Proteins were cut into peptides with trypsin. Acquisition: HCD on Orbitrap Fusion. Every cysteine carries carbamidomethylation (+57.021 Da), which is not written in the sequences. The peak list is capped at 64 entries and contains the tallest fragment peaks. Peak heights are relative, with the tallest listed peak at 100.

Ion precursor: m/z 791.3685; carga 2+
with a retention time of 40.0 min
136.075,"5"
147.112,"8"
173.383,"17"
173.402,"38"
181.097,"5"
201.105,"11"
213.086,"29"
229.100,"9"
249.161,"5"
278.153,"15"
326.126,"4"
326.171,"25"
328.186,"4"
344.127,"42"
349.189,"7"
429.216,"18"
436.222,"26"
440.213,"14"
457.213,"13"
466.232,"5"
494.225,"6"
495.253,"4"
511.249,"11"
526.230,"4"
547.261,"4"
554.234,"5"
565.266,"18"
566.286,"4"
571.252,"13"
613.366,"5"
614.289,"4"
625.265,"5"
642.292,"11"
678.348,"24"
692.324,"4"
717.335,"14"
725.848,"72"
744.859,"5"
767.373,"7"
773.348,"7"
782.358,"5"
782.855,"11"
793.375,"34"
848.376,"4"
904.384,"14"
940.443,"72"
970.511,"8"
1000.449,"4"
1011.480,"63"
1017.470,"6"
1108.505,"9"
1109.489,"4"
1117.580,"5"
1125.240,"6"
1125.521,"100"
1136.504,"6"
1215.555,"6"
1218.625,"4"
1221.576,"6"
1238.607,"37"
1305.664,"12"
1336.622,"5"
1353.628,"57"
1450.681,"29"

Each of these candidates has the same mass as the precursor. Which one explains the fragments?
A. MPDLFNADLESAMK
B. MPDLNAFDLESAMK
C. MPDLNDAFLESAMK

Answer: B
Matched b and y fragment ions: 17 for A, 21 for B and 18 for C.

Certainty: confident, 99%
Assigned peaks:
147.112: y1
201.105: a2
213.086: int. PD
229.100: b2
278.153: y2
326.171: int. PDL
344.127: b3
349.189: y3
429.216: a4
436.222: y4
440.213: int. PDLN
457.213: b4
511.249: int. PDLNA
565.266: y5
571.252: b5
625.265: b6-NH3
642.292: b6
678.348: y6
717.335: y13-NH3^2
725.848: y13^2
782.358: p-H2O^2
782.855: p-NH3^2
793.375: y7
904.384: b8
940.443: y8
1000.449: b9-NH3
1011.480: y9
1017.470: b9
1108.505: y10-NH3
1125.521: y10
1221.576: y11-NH3
1238.607: y11
1353.628: y12
1450.681: y13